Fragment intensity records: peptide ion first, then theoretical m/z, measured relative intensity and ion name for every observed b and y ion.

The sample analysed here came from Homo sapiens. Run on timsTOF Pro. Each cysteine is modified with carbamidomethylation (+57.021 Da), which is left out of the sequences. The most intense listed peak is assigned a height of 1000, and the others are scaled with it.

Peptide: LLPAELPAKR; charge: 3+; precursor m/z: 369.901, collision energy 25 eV
236.156 (635) (y4++);
357.219 (453) (y6++);
374.251 (547) (y3);
441.264 (1000) (y8++);
471.304 (784) (y4);
584.388 (372) (y5);
713.430 (595) (y6);
784.468 (865) (y7)

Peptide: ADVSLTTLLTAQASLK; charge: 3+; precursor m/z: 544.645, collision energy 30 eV
347.229 (519) (y3);
359.708 (375) (y7++);
373.172 (596) (b4);
418.266 (240) (y4);
546.325 (519) (y5);
617.362 (961) (y6);
718.409 (1000) (y7);
831.493 (615) (y8);
944.578 (548) (y9);
1146.673 (433) (y11)

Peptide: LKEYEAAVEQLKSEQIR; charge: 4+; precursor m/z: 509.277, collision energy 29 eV
437.261 (528) (y7++);
501.291 (535) (y8++);
534.292 (654) (b4);
545.304 (170) (y4);
565.812 (773) (y9++);
615.346 (692) (y10++);
632.336 (1000) (y5);
663.335 (390) (b5);
734.372 (88) (b6);
760.431 (686) (y6);
805.409 (308) (b7);
873.515 (182) (y7);
1001.574 (302) (y8);
1130.616 (396) (y9)

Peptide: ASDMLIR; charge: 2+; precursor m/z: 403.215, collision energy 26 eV
274.103 (305) (b3);
288.203 (509) (y2);
401.287 (269) (y3);
532.328 (280) (y4);
647.354 (1000) (y5);
734.387 (323) (y6)